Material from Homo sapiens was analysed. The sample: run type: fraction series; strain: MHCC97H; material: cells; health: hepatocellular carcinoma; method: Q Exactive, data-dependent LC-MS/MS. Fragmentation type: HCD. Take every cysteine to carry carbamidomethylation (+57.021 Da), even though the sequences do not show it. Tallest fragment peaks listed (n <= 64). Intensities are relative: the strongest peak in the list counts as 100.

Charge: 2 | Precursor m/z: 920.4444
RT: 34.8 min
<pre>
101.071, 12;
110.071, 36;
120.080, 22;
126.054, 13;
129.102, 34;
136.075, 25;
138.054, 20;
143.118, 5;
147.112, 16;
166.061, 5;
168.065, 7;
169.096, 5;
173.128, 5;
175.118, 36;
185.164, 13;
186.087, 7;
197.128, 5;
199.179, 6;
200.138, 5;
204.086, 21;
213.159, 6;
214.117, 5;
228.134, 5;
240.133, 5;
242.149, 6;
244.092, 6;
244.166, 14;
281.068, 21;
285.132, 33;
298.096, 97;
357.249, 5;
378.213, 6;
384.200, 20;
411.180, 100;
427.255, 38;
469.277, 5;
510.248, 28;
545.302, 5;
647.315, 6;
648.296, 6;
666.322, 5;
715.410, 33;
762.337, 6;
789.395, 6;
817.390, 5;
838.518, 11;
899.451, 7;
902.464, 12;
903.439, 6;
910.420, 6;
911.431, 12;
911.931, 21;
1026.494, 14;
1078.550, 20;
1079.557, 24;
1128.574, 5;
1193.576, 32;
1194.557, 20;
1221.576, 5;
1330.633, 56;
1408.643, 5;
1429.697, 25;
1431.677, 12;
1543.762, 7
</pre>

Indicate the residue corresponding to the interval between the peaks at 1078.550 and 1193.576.
The two peaks differ by 115.026; this matches aspartate (D), residue mass 115.027.

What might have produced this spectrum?
1. CHLVHDFTDAVIQER (0.99)

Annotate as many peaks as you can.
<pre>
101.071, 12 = imm Q;
110.071, 36 = imm H;
120.080, 22 = imm F;
126.054, 13 = n/a;
129.102, 34 = n/a;
136.075, 25 = n/a;
138.054, 20 = n/a;
143.118, 5 = n/a;
147.112, 16 = n/a;
166.061, 5 = n/a;
168.065, 7 = n/a;
169.096, 5 = n/a;
173.128, 5 = n/a;
175.118, 36 = y1;
185.164, 13 = int. LV-CO;
186.087, 7 = n/a;
197.128, 5 = n/a;
199.179, 6 = n/a;
200.138, 5 = n/a;
204.086, 21 = n/a;
213.159, 6 = int. LV;
214.117, 5 = n/a;
228.134, 5 = n/a;
240.133, 5 = n/a;
242.149, 6 = int. IQ;
244.092, 6 = n/a;
244.166, 14 = n/a;
281.068, 21 = n/a;
285.132, 33 = n/a;
298.096, 97 = b2;
357.249, 5 = n/a;
378.213, 6 = n/a;
384.200, 20 = n/a;
411.180, 100 = b3;
427.255, 38 = n/a;
469.277, 5 = n/a;
510.248, 28 = b4;
545.302, 5 = y4;
647.315, 6 = n/a;
648.296, 6 = b11^2;
666.322, 5 = n/a;
715.410, 33 = y6;
762.337, 6 = b6;
789.395, 6 = n/a;
817.390, 5 = n/a;
838.518, 11 = n/a;
899.451, 7 = n/a;
902.464, 12 = n/a;
903.439, 6 = n/a;
910.420, 6 = n/a;
911.431, 12 = prec-H2O^2;
911.931, 21 = prec-NH3^2;
1026.494, 14 = n/a;
1078.550, 20 = y9;
1079.557, 24 = y9 iso1;
1128.574, 5 = n/a;
1193.576, 32 = y10;
1194.557, 20 = n/a;
1221.576, 5 = n/a;
1330.633, 56 = y11;
1408.643, 5 = n/a;
1429.697, 25 = y12;
1431.677, 12 = n/a;
1543.762, 7 = n/a
</pre>

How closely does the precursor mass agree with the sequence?
From the calculated m/z, 920.4440, an error of +0.5 ppm follows.